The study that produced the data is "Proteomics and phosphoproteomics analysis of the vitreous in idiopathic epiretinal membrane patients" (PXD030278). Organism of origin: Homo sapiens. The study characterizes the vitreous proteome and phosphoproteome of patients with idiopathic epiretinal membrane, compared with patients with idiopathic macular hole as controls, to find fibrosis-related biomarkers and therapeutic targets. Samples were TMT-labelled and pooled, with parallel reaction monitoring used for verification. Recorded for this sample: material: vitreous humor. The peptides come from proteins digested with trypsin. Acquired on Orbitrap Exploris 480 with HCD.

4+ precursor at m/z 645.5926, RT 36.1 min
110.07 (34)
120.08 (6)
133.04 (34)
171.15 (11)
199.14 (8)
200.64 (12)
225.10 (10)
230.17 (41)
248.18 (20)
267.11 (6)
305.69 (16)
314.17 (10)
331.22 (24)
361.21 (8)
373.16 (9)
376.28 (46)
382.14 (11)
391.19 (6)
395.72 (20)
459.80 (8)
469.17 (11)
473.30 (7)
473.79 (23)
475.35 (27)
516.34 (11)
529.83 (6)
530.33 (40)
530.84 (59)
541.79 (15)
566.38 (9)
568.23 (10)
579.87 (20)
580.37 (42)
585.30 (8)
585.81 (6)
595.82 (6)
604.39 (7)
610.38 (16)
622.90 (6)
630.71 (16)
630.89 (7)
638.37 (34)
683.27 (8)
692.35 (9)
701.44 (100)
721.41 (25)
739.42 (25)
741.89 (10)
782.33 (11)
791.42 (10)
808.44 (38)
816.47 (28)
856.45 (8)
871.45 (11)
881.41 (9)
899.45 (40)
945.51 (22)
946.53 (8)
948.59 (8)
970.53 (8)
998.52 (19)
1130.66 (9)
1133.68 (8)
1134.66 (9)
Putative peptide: [TMT6plex]-TPE[Dehydrated]VTC[Carbamidomethyl]VVVDVSHEDPEVK[TMT6plex] (prob. 80%)
Precursor neutral mass: 2578.341 Da
Peak assignments: y4 = 701.44, y1 = 376.28, cleaved tag = 230.17, b6 = 899.45, b4 = 638.37, imm(H) = 110.07, imm(C(cam)) = 133.04, y5 = 816.47, y2 = 475.35, b5-H2O = 721.41, b5 = 739.42, b1 = 331.22, y6 = 945.51, b7 = 998.52, a4 = 610.38, y7++ = 541.79, a6 = 871.45, int VV-CO = 171.15, int SHED = 469.17, int HED = 382.14, y11++ = 741.89, int SH = 225.10, int VVD = 314.17, y12++ = 791.42, y10++ = 692.35, y8++ = 585.30, int VV = 199.14, y3 = 604.39, int HE = 267.11